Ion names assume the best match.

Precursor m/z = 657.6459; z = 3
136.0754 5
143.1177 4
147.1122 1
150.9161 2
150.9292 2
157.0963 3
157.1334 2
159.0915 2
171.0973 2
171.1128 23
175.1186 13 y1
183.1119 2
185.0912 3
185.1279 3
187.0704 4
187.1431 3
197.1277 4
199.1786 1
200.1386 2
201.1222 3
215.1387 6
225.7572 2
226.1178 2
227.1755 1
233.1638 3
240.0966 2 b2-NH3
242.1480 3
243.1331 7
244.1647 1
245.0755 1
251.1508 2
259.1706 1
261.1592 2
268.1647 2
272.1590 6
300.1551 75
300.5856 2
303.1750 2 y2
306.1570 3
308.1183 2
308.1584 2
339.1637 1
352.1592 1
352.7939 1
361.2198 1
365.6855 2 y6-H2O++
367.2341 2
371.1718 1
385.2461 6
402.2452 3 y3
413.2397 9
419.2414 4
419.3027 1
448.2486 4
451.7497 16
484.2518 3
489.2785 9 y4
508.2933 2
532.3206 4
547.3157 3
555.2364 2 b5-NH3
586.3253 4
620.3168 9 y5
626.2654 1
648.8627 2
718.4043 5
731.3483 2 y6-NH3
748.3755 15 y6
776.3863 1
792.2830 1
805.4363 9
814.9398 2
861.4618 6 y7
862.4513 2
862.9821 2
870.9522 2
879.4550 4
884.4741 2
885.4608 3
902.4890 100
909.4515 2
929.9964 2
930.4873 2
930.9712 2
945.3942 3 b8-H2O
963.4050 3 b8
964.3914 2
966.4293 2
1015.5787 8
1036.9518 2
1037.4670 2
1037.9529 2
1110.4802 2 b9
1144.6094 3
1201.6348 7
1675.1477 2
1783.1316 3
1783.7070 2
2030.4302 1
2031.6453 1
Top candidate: QQLDSFDEFIQMSVQR
Estimated confidence: probable
Modifications: none
Precursor error: -2.3 ppm
Share of listed intensity explained: 14%
Protein match: DNA-directed RNA polymerase II subunit RPB2 (POLR2B, P30876)
Taxon: Homo sapiens
Order not fixed by the main ion series: Q1-E8

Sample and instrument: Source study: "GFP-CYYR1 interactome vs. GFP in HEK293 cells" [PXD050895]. The sample was obtained from Homo sapiens. The sample: strain: HEK293; material: cell lysate; extract: GFP-Trap affinity pull-down. The sample was digested using trypsin. Spectra were acquired by HCD fragmentation; the instrument was Q Exactive HF-X.